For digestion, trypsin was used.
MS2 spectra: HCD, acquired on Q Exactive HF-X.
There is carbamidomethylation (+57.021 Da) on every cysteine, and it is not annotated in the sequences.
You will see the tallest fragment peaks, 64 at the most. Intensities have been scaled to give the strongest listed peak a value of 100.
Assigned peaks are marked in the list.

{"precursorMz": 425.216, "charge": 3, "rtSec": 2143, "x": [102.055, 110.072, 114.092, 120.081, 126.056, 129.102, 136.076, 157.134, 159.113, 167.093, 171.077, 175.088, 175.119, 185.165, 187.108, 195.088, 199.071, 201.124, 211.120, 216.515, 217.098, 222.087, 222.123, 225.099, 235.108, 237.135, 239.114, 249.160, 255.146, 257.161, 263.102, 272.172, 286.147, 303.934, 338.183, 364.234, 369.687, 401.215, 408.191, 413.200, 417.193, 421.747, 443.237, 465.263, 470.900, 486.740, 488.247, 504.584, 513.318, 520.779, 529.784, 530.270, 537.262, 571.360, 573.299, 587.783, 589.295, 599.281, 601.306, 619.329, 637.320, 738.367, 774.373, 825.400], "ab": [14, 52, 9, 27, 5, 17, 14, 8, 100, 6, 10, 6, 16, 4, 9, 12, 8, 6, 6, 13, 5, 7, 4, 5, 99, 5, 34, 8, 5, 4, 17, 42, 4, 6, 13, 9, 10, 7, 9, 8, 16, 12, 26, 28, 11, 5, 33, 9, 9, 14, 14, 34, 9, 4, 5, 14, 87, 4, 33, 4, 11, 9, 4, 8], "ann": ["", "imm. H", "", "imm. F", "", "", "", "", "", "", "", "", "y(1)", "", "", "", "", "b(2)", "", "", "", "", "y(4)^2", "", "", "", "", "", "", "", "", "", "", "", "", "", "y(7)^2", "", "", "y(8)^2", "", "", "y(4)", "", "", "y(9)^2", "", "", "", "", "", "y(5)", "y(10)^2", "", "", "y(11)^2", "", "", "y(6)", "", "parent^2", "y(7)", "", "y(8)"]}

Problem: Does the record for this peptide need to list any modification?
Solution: No.

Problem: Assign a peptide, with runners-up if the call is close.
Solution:
1) VTTFSHASPGNR | near certain, 99%

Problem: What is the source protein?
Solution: Smoothelin (Smtn, Q921U8), residues 525 to 536.

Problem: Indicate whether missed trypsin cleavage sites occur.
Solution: None present.

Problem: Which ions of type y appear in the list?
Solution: y1, y4, y5, y6, y7, y8, y9, y10 and y11.

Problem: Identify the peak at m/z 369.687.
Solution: Peak at m/z 369.687, assigned y(7)^2: the last 7 residues (HASPGNR), charge 2+.